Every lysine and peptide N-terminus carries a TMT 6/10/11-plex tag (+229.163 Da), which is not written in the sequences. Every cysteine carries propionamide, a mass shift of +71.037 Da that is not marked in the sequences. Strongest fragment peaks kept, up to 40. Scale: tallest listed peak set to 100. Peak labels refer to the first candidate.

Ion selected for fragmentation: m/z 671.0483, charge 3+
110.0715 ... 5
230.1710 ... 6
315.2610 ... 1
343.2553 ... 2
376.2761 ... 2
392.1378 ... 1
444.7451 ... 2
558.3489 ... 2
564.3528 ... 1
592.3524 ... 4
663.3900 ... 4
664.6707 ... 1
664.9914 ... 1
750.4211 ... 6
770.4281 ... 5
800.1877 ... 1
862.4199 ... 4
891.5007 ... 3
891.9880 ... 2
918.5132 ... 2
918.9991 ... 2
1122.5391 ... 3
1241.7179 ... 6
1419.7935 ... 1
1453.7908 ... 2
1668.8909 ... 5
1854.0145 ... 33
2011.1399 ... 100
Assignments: whole tag = 230.17 | a(1) = 315.26 | b(1) = 343.26 | y(1) = 376.28 | b(4) = 558.35 | b(7)^2 = 564.35 | y(3) = 592.35 | b(6) = 770.43 | y(6) = 1241.72 | b(9) = 1419.79 | y(8) = 1453.79 | y(11) = 1668.89 | parent = 2011.14
Suggested sequence: ISGAPDKYESEK
Posterior probability: 0.99
Theoretical neutral mass: 2010.1242 Da; Mass error: -0.6 ppm; Bonds covered: 6 of 11; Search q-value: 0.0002; Species: Mus musculus; Neutral mass: 2010.123 Da; Order not shown by the fragments: S2-A4, P5-D6, Y8-E9, S10-E11

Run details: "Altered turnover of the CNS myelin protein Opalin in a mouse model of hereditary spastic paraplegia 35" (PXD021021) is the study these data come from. The sample analysed here came from Mus musculus. The peptides come from proteins digested with trypsin. Recorded on LTQ Orbitrap Velos. Fragment m/z values are singly charged equivalents where a charge could be assigned, and as recorded otherwise.